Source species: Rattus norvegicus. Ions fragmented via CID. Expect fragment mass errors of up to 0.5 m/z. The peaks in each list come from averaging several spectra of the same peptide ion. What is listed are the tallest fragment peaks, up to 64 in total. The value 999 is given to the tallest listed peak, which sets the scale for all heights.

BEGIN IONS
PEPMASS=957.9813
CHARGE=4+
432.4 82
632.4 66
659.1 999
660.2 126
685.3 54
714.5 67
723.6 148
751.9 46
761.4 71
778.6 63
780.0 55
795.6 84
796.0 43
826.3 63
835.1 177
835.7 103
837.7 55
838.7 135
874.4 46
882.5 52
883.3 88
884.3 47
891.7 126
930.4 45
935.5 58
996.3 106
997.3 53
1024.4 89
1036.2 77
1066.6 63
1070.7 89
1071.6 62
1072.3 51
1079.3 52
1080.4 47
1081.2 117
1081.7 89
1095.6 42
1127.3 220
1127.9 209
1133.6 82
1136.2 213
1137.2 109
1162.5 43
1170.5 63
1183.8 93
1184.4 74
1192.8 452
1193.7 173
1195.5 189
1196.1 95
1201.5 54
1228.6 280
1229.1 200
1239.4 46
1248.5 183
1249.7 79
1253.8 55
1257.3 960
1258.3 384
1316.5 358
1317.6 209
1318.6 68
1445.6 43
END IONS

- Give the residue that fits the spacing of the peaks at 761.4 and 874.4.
  A residue mass of 113.1, that of leucine or isoleucine (L/I), matches the observed gap of 113.0.

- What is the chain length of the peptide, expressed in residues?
  It contains 34 residues.

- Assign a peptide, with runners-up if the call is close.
  ELSLAGNELKDEGAQLLC(+57.02)ESLLEPGC(+57.02)QLESLWVK (prob. 0.99)

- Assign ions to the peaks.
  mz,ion
432.4,y3
632.4,y5
659.1,y11²⁺
685.3,b7
723.6,y12²⁺
761.4,y6
778.6,b15²⁺
780.0,y13²⁺
835.1,b16²⁺
874.4,y7
882.5,b17-H2O²⁺
891.7,b17²⁺
1024.4,y17²⁺
1036.2,b19²⁺
1070.7,b20-H2O²⁺
1081.2,y18²⁺
1127.3,b21-H2O²⁺
1136.2,b21²⁺
1162.5,y9
1170.5,b11
1183.8,b22-H2O²⁺
1192.8,b22²⁺
1257.3,b23²⁺
1316.5,y11
1317.6,y11 13C
1445.6,y12

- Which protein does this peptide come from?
  Ribonuclease inhibitor (Rnh1, P29315), residues 283 to 316.

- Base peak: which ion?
  m/z 659.1 corresponds to y11²⁺, i.e. the last 11 residues (PGCQLESLWVK), charge 2+.

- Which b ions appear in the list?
  b7, b11, b15, b16, b17, b19, b21, b22 and b23.